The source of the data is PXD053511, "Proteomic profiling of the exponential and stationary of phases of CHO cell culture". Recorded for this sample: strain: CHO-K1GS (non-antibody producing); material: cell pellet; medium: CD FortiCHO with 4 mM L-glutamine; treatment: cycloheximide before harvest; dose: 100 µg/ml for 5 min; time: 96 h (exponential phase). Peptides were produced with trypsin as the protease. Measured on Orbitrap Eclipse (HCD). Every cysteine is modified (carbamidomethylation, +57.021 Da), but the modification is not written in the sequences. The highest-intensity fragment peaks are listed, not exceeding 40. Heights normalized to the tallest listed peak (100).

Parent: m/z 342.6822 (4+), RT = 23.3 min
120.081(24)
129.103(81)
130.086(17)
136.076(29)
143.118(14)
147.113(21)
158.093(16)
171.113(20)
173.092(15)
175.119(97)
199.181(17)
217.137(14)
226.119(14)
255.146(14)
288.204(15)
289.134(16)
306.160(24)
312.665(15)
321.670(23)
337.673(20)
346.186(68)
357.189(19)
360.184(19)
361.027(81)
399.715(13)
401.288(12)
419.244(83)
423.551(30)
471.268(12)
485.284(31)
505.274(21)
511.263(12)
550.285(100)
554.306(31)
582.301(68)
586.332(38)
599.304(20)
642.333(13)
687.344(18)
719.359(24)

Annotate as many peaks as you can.
143.118: a2
158.093: y1-NH3
171.113: b2
175.119: y1
289.134: y2-NH3
306.160: y2
357.189: internal AER
419.244: y3
423.551: y10(3+)
511.263: internal ERPQ
550.285: y4
599.304: y9(2+)
687.344: y5

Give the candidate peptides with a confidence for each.
VAERPQHMLMR (0.99)